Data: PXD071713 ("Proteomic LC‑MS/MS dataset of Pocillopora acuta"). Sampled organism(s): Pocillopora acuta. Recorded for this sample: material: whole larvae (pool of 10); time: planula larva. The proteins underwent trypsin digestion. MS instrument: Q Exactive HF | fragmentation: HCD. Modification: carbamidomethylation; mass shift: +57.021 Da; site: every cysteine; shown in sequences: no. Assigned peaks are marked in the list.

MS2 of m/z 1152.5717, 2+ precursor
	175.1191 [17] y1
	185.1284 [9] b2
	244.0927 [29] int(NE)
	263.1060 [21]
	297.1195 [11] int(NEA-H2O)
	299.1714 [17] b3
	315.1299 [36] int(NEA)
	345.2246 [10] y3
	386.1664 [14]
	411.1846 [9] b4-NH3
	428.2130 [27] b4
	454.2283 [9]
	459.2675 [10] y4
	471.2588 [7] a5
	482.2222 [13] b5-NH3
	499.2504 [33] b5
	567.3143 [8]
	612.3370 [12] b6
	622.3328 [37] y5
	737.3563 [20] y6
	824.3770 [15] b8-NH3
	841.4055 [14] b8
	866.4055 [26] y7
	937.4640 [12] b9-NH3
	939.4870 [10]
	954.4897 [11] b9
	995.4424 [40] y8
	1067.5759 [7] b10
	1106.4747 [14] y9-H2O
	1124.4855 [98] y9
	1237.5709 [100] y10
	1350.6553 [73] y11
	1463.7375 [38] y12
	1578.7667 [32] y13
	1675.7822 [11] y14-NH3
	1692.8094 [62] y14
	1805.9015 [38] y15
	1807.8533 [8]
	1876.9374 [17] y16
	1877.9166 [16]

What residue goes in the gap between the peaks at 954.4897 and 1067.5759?
The gap amounts to 113.0862; the matching residue is leucine or isoleucine (L/I) at residue mass 113.0841.

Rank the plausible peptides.
AINEALNDLLIEEEDYNGLR
Reliability: confident, 99%

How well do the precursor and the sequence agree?
Calculated m/z: 1152.5713; error: +0.3 ppm.

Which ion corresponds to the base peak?
The ion y10 gives the peak at m/z 1237.5709; it corresponds to the last 10 residues (IEEEDYNGLR), charge 1+.

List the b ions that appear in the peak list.
b2, b3, b4, b5, b6, b8, b9 and b10.

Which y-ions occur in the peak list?
y1, y3, y4, y5, y6, y7, y8, y9, y10, y11, y12, y13, y14, y15 and y16.